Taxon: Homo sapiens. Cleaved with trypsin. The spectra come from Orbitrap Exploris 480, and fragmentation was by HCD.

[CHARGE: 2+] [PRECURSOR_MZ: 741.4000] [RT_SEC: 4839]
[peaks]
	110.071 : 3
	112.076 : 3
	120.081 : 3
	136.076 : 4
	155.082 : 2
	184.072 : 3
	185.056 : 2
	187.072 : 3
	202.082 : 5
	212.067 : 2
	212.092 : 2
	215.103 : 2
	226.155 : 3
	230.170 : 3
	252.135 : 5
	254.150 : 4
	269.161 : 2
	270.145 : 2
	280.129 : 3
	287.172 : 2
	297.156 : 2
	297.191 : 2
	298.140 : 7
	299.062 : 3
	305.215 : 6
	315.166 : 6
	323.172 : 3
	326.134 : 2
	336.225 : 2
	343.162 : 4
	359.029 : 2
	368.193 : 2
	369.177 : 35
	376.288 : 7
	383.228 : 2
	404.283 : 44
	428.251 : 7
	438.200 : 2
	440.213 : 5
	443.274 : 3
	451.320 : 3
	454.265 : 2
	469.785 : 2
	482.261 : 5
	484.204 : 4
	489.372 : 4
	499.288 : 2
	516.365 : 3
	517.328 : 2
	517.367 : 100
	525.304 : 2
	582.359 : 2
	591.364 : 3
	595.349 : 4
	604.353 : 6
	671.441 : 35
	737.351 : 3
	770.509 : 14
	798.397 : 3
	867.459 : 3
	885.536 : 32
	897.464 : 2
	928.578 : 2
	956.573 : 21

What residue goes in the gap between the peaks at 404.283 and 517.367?
Gap: 113.084 | Match: leucine or isoleucine (L/I) | Residue mass: 113.084

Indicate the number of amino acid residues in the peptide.
Residue count: 11.

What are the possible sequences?
(+304.21)-VLPGVDALS(+79.97)NI - 0.99

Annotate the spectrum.
517.37: b2; 404.28: b1; 369.18: internal-PGVD; 671.44: b4; 885.54: b6; 956.57: b7; 770.51: b5; 428.25: y4-H3PO4; 376.29: a1; 305.22: cleaved tag; 315.17: y3-H3PO4; 440.21: internal-PGVDA; 489.37: a2; 254.15: internal-PGV; 343.16: internal-GVDA; 867.46: y9-H3PO4; 187.07: internal-DA; 928.58: a7; 499.29: y5-H3PO4; 155.08: internal-PG; 215.10: internal-VD

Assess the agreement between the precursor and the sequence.
The calculated m/z equals 741.4004; accordingly, the error equals -0.6 ppm.

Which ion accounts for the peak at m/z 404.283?
Identity of m/z 404.283: b1 - the first residue (V), charge 1+.

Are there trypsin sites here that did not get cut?
The peptide contains none.

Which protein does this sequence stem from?
Phosphoglycerate kinase 1 (PGK1, P00558), residues 407 to 417.